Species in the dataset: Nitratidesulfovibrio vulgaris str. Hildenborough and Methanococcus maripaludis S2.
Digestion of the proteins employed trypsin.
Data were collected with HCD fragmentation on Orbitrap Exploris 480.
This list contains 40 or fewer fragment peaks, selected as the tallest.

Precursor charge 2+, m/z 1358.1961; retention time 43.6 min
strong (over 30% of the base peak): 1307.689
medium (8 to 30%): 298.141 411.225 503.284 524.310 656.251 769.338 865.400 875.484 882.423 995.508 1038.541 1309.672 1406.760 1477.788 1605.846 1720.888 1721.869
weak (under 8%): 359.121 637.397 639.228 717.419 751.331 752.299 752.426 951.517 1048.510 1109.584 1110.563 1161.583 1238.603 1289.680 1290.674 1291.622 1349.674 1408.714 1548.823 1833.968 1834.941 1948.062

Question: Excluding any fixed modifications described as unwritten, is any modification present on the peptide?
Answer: No, there is none to report.

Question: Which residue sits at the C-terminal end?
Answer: K, lysine.

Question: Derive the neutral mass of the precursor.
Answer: It is 2714.378 Da, since (m/z − 1.00728) × 2 gives that value.

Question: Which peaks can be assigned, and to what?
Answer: 298.141 (int. EPA), 359.121 (b3), 411.225 (int. PAEI), 503.284 (y4), 524.310 (int. PAEIL), 637.397 (int. PAEILI), 639.228 (b6-17), 656.251 (b6), 717.419 (y6), 751.331 (b7-18), 752.299 (b7-17), 769.338 (b7), 865.400 (b8-17), 875.484 (y8), 882.423 (b8), 995.508 (b9), 1038.541 (y9), 1109.584 (y10), 1238.603 (b12), 1289.680 (y12-18), 1290.674 (y12-17), 1291.622 (b13-18), 1307.689 (y12), 1349.674 (parent-17^2), 1406.760 (y13), 1408.714 (b14), 1477.788 (y14), 1548.823 (y15), 1605.846 (y16), 1720.888 (y17), 1833.968 (y18)

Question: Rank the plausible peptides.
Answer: DNEPAEILIDGAAVPTAYGTTIENLK
Conf.: 0.99
Close rivals: none in contention

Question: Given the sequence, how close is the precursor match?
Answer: The calculated m/z equals 1358.1898; accordingly, the error equals +4.6 ppm.

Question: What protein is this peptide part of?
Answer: Rubrerythrin (MMP0633, Q6LZJ4, Methanococcus maripaludis), residues 65 to 90.

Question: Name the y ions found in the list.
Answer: y4, y6, y8, y9, y10, y12, y13, y14, y15, y16, y17 and y18.

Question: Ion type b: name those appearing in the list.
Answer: b3, b6, b7, b8, b9, b12 and b14.